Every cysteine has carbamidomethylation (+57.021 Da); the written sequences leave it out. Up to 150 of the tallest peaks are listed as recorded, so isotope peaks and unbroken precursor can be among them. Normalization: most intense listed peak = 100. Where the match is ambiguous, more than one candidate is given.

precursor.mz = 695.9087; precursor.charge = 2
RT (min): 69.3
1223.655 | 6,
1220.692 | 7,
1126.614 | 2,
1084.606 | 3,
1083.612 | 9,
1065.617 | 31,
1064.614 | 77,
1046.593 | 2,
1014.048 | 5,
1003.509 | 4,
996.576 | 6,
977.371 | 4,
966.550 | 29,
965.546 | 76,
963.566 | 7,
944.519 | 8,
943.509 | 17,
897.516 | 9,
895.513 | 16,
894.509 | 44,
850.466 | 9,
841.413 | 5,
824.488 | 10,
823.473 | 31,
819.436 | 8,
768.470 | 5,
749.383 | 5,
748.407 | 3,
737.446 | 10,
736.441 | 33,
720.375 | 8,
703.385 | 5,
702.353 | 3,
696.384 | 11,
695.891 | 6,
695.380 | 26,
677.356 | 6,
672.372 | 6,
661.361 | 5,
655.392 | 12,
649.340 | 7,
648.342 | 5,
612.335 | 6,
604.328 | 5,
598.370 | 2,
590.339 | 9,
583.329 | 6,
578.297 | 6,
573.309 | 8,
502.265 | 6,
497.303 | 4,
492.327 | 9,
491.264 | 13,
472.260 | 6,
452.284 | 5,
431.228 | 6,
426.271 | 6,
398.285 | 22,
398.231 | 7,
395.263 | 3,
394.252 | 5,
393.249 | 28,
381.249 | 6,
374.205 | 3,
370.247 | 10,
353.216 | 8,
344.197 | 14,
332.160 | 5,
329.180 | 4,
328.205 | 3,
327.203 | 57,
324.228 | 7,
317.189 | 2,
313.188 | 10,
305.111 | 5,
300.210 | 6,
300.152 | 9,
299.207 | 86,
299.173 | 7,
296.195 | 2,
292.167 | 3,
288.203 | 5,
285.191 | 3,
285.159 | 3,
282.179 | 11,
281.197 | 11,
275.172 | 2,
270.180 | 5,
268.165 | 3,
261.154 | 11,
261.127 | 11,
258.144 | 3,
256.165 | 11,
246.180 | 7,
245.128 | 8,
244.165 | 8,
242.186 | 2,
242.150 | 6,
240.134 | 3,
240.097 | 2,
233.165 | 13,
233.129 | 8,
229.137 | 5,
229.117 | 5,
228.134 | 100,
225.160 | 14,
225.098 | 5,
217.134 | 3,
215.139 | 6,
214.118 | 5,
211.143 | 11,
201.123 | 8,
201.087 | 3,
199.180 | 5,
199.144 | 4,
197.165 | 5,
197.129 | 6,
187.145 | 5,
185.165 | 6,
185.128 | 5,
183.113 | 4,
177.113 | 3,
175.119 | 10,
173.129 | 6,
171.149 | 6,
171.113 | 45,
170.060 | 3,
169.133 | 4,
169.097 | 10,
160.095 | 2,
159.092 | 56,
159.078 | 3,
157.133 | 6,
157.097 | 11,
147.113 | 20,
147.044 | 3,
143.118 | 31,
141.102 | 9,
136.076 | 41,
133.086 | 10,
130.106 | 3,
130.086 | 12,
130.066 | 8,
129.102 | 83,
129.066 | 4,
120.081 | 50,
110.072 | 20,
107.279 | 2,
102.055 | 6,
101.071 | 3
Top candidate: GLGVVAASPFVFVK
Estimated probability: 0.99
Mods: none | Calculated mass: 1389.8020 Da | Precursor mass error: +0.6 ppm | Share of listed intensity explained: 55% | Organism: Psylliodes chrysocephalus | Order not fixed by the main ion series: G1-L2, P9-V11
Interpreted peaks: imm F (120.081), y(1)-18 (129.102), y(1)-17 (130.086), y(1)-18 iso1 (130.106), a(2) (143.118), y(1) (147.113), int(GV) (157.097), int(AS) (159.078), b(2) (171.113), int(VV-28) (171.149), int(VV) (199.144), int(PF-28) (217.134), b(3) (228.134), b(3) iso1 (229.137), int(VAA) (242.150), int(PF) (245.128), y(2) (246.180), int(GVV) (256.165), int(LGV) (270.180), a(4) (299.207), a(4) iso1 (300.210), b(4) (327.203), b(4) iso1 (328.205), int(VAAS) (329.180), int(SPF) (332.160), int(PFV) (344.197), y(3) (393.249), y(3) iso1 (394.252), b(5) (426.271), int(SPFV) (431.228), int(PFVF) (491.264), b(6) (497.303), y(6) (736.441), y(6) iso1 (737.446), y(7) (823.473), y(8) (894.509), y(8) iso1 (895.513), y(9) (965.546), y(9) iso1 (966.550), y(10) (1064.614), y(10) iso1 (1065.617)

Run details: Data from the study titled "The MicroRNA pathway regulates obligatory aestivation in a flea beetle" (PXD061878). Taxon: Psylliodes chrysocephalus. The sample: material: whole body, adult females (pool of 4). Digestion of the proteins employed trypsin. Mass spectrometer: Q Exactive. Fragmentation method: HCD.